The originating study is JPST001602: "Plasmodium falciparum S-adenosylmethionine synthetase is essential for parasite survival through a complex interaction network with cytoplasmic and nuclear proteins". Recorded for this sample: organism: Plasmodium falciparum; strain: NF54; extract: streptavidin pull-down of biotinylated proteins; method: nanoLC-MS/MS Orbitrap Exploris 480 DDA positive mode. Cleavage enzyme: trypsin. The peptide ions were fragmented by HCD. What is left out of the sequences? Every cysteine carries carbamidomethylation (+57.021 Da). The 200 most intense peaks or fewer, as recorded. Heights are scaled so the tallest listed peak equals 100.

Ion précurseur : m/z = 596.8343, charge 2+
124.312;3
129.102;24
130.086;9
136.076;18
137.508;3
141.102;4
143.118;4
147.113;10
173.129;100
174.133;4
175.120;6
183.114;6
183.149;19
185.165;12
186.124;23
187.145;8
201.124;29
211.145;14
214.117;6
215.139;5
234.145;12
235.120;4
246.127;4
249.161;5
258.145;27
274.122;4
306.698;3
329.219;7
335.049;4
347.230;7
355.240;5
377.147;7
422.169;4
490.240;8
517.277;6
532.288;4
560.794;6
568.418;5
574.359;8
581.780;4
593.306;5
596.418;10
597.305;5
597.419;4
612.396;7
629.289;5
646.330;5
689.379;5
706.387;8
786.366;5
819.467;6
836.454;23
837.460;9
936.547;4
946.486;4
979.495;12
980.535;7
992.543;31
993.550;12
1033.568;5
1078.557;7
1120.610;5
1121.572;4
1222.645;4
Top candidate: SIGVFDNIISK (0.99)
Chemical formula: C54H89N13O17
Matched intensity: 52%
Backbone bonds with an ion: 8 of 10
Neutral mass: 1191.654 Da
Matched peaks:
y1-H2O 129.102
y1-NH3 130.086
y1 147.113
a2 173.129
a2 iso1 174.133
b2-H2O 183.114
b2 201.124
y2 234.145
b3 258.145
y3-H2O 329.219
y3 347.230
internal FDN 377.147
y5 574.359
y6 689.379
y7 836.454
y7 iso1 837.460
y9 992.543
y9 iso1 993.550